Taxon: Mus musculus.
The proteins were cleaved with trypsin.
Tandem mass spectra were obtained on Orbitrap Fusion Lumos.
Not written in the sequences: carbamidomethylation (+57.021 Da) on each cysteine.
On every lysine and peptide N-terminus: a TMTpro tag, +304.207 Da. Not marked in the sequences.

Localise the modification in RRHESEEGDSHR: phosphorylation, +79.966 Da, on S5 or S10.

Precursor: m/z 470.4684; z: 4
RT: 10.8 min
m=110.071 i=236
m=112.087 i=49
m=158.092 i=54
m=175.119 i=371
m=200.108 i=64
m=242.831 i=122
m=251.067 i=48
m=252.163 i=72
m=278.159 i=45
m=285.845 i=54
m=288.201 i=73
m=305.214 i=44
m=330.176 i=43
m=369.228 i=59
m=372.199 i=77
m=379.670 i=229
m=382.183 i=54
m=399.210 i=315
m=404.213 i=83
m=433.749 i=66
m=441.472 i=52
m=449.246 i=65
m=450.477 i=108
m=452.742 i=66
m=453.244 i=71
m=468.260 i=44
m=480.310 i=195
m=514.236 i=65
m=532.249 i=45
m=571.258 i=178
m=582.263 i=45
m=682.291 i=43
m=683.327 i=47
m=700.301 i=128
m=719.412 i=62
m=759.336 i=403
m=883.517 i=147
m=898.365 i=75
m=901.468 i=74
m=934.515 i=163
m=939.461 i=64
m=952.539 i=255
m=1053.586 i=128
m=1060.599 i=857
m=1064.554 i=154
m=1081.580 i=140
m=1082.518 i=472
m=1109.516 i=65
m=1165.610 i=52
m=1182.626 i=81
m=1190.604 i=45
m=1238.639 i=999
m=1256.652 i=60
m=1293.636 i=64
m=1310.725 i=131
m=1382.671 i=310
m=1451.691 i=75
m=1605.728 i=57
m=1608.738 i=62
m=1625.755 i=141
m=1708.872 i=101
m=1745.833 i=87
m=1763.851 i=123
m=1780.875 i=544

When tested against y3 at 399.210, y5 at 571.258 and y6 at 700.301, the placement at S5 holds and the placement at S10 does not. It is on S5, making the peptide RRHES[Phospho]EEGDSHR.

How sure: confident, 99%
Ion assignments: {"175.119": "y1", "399.210": "y3", "200.108": "y3++", "514.236": "y4", "571.258": "y5", "700.301": "y6", "252.163": "b3+++", "883.517": "b4", "158.092": "y1-NH3", "382.183": "y3-NH3", "682.291": "y6-H2O", "898.365": "y8-H3PO4", "369.228": "b3-NH3++", "433.749": "b4-NH3++", "952.539": "b5-H3PO4", "1081.580": "b6-H3PO4", "1382.671": "b9-H3PO4", "110.071": "imm H", "112.087": "imm R-NH3", "305.214": "whole tag"}